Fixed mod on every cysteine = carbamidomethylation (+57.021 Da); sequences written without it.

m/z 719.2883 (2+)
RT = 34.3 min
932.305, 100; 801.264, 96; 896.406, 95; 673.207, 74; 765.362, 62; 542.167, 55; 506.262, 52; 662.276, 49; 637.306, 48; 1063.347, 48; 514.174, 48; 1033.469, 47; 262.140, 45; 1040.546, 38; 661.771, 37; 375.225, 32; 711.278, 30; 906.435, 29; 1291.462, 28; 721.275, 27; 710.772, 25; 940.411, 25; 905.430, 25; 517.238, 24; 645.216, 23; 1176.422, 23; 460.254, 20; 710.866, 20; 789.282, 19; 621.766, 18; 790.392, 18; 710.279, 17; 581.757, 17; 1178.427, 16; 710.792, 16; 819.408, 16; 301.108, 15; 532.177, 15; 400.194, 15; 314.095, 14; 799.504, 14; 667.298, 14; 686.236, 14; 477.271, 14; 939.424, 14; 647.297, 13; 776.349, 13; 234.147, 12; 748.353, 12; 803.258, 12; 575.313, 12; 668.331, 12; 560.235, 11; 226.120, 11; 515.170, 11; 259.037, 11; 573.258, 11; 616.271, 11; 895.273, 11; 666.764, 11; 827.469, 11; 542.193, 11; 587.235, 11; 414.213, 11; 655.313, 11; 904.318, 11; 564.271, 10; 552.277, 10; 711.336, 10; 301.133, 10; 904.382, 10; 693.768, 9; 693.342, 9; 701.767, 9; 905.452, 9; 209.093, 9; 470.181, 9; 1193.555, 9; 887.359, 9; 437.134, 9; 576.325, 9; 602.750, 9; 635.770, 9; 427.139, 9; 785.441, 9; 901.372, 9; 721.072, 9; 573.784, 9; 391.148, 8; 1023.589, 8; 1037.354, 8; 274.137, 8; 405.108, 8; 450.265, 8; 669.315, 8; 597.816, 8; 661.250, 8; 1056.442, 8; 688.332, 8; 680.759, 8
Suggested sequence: DCEHMQMMLDK
How sure: firm
PTMs: only the fixed ones | Molecular formula: C56H92N16O20S4 | Theoretical neutral mass: 1436.5557 Da | Precursor error: +4.4 ppm | Share of listed intensity explained: 55% | Residues the ladder does not order: none
What each peak is: 262.140 is y2; 375.225 is y3; 506.262 is y4; 637.306 is y5; 765.362 is y6; 896.406 is y7; 1033.469 is y8; 517.238 is y8²⁺; 581.757 is y9²⁺; 661.771 is y10²⁺; 405.108 is b3; 542.167 is b4; 673.207 is b5; 801.264 is b6; 932.305 is b7; 1063.347 is b8; 532.177 is b8²⁺; 1176.422 is b9; 1291.462 is b10; 514.174 is a4; 645.216 is a5; 710.279 is precursor-H2O²⁺; 710.772 is precursor-NH3²⁺; 391.148 is int. MQM; 427.139 is int. CEH; 662.276 is y10²⁺ M+1; 711.278 is precursor-NH3²⁺ M+1

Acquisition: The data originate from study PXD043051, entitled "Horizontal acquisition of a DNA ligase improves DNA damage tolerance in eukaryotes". The biological material was derived from Adineta vaga. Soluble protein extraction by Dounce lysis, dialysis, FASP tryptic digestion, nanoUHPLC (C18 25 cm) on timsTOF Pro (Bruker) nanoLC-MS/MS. Conditions of this sample: material: whole animal soluble protein extract. Peptides were produced with trypsin as the protease. Acquired on timsTOF Pro.